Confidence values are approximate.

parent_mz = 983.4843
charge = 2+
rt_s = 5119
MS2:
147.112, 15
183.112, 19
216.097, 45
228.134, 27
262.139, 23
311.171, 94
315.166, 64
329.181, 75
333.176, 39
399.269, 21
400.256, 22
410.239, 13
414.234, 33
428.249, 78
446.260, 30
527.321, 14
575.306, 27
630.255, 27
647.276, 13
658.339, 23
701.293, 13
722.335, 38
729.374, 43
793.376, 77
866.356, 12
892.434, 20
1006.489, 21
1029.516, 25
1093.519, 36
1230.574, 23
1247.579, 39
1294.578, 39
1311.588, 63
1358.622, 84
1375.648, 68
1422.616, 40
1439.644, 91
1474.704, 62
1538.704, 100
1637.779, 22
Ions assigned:
- 147.112: y_1
- 183.112: b_2-H2O
- 216.097: internal SQ
- 228.134: internal QV
- 262.139: y_2
- 311.171: b_3-H2O
- 315.166: y_3-H2O
- 329.181: b_3
- 333.176: y_3
- 400.256: a_4
- 410.239: b_4-H2O
- 414.234: internal SQVV
- 428.249: b_4
- 446.260: y_4
- 527.321: b_5
- 575.306: y_5
- 658.339: y_6-CH4SO
- 722.335: y_6
- 729.374: y_7-CH4SO
- 793.376: y_7
- 892.434: y_8
- 1006.489: y_9
- 1029.516: y_10-CH4SO
- 1093.519: y_10
- 1311.588: y_11
- 1375.648: y_12-CH4SO
- 1422.616: y_12-NH3
- 1439.644: y_12
- 1538.704: y_13
- 1637.779: y_14
Candidate: ISQVVQW(+31.99)SNVAM(+15.99)EIADK
Confidence: high, 90%
Modifications: dioxidation on W7 and oxidation on M12; Elemental formula: C84H136N22O30S; Intensity explained: 79%; Backbone bonds with an ion: 14 of 16; Protein's organism: Staphylococcus aureus; Observed mass: 1964.954 Da

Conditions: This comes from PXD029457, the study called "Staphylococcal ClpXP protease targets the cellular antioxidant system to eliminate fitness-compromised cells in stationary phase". Material from Staphylococcus aureus was analysed. Digest: trypsin. Measured on Orbitrap Fusion Lumos.